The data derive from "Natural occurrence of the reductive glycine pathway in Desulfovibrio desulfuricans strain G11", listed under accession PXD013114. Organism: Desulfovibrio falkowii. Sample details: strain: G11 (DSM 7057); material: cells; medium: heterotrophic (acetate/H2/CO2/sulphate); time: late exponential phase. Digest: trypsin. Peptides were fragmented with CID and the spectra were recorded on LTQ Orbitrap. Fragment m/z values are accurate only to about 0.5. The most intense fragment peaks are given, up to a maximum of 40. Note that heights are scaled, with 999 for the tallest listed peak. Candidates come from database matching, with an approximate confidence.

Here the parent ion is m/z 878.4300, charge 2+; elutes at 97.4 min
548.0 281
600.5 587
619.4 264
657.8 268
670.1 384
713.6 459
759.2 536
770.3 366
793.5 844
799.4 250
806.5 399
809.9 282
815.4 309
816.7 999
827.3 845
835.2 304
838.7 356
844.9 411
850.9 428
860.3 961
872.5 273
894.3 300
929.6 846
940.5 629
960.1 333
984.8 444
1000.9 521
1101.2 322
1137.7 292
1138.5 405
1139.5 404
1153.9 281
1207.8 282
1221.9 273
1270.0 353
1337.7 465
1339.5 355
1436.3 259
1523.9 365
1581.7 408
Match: AVMDAMHAISEGTPLGR, 0.99
Formula: C73H122N22O24S2; Theoretical neutral mass: 1754.8444 Da; Mass error: +0.6 ppm; Matched intensity: 43%; Bonds covered: 9 of 16; Species: Desulfovibrio falkowii; Order not shown by the fragments: A1-V2, M3-D4, A5-M6, S10-E11, G12-T13, P14-G16
Matched peaks:
548.0 281 n/a
600.5 587 y6
619.4 264 b6
657.8 268 b13^2+
670.1 384 n/a
713.6 459 n/a
759.2 536 n/a
770.3 366 n/a
793.5 844 y15^2+
799.4 250 y8-NH3 or a8
806.5 399 n/a
809.9 282 n/a
815.4 309 n/a
816.7 999 y8
827.3 845 b8
835.2 304 n/a
838.7 356 n/a
844.9 411 n/a
850.9 428 n/a
860.3 961 n/a
872.5 273 n/a
894.3 300 n/a
929.6 846 y9
940.5 629 b9
960.1 333 n/a
984.8 444 n/a
1000.9 521 y10
1101.2 322 n/a
1137.7 292 y11
1138.5 405 b11-H2O
1139.5 404 n/a
1153.9 281 n/a
1207.8 282 n/a
1221.9 273 n/a
1270.0 353 n/a
1337.7 465 n/a
1339.5 355 y13
1436.3 259 n/a
1523.9 365 n/a
1581.7 408 b16